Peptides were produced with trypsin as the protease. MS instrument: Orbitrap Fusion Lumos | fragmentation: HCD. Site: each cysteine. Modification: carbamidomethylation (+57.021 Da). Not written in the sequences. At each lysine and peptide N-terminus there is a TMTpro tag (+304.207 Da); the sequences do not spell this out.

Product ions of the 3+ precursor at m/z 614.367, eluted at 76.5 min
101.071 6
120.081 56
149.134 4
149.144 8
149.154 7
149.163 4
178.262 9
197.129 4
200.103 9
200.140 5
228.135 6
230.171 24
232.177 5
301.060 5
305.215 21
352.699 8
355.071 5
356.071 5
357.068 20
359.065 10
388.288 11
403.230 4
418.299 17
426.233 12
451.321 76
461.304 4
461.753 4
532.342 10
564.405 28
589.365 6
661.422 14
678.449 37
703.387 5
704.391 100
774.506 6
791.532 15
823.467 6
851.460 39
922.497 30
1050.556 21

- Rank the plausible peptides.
    LNGDFAQLNLK	99%

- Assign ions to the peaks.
  - Imm-Q, 101.071
- Imm-F, 120.081
- int. AQ, 200.103
- int. LN-CO, 200.140
- int. LN, 228.135
- cleaved tag, 305.215
- b1, 418.299
- y1, 451.321
- b2, 532.342
- y2, 564.405
- b3, 589.365
- y3-NH3, 661.422
- y3, 678.449
- y10-H2O^2, 703.387
- b4, 704.391
- y4-NH3, 774.506
- y4, 791.532
- a5, 823.467
- b5, 851.460
- b6, 922.497
- b7, 1050.556

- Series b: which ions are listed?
  b1, b2, b3, b4, b5, b6 and b7.